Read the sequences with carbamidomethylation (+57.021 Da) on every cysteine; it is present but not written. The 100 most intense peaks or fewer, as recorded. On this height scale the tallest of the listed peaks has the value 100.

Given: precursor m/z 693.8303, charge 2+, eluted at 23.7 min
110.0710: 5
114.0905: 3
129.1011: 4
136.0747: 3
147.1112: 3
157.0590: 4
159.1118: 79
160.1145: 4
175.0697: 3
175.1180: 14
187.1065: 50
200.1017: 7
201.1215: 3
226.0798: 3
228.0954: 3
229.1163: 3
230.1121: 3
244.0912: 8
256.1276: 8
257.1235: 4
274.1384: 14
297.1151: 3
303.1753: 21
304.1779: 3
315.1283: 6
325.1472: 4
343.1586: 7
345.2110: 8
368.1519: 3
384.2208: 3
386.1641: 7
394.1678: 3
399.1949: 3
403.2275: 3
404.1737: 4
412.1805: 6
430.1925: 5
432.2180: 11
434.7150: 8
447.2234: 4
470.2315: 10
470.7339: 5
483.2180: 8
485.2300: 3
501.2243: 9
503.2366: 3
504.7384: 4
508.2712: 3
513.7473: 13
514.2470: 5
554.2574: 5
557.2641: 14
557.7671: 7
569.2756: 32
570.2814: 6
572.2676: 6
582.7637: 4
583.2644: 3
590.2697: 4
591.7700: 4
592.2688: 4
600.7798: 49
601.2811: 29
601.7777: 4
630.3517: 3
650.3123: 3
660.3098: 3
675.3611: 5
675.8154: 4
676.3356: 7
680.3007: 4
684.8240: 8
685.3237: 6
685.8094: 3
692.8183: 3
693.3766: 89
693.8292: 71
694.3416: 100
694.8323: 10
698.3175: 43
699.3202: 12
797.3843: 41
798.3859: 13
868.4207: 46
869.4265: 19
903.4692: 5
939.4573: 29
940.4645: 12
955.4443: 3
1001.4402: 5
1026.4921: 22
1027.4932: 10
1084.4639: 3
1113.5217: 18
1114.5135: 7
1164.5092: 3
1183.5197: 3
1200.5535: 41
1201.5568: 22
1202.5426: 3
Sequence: SVSSSAAVEHEQR
Match probability: 99%
Error: -5.4 ppm
Cleavages seen: 12 of 12
Protein match: Interferon regulatory factor 2-binding protein 2 (IRF2BP2, Q7Z5L9)
Residues: 240-252
Protein's organism: Homo sapiens
Observed mass: 1385.646 Da
Stretches of unproven order: none
Peak labels:
110.0710	imm(H)
157.0590	int. SS-18
159.1118	a_2
160.1145	a_2 13C
175.0697	int. SS
175.1180	y_1
187.1065	b_2
201.1215	int. VE-28
229.1163	int. VE
230.1121	int. SAA
256.1276	b_3-18
274.1384	b_3
303.1753	y_2
304.1779	y_2 13C
343.1586	b_4-18
399.1949	y_6^2
430.1925	b_5-18
432.2180	y_3
434.7150	y_7^2
470.2315	y_8^2
470.7339	y_8^2 13C
501.2243	b_6-18
504.7384	y_9-18^2
513.7473	y_9^2
514.2470	y_9^2 13C
557.2641	y_10^2
557.7671	y_10^2 13C
569.2756	y_4
570.2814	y_4 13C
572.2676	b_7-18
590.2697	b_7
591.7700	y_11-18^2
592.2688	y_11-18^2 13C
600.7798	y_11^2
601.2811	y_11^2 13C
601.7777	y_11^2 13C2
650.3123	y_12^2
680.3007	y_5-18
684.8240	parent-18^2
685.3237	parent-18^2 13C
693.8292	parent^2
698.3175	y_5
699.3202	y_5 13C
797.3843	y_6
798.3859	y_6 13C
868.4207	y_7
869.4265	y_7 13C
939.4573	y_8
940.4645	y_8 13C
955.4443	b_10
1026.4921	y_9
1027.4932	y_9 13C
1113.5217	y_10
1183.5197	y_11-17
1200.5535	y_11
1201.5568	y_11 13C

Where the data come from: The material is from Homo sapiens. Ions fragmented via HCD.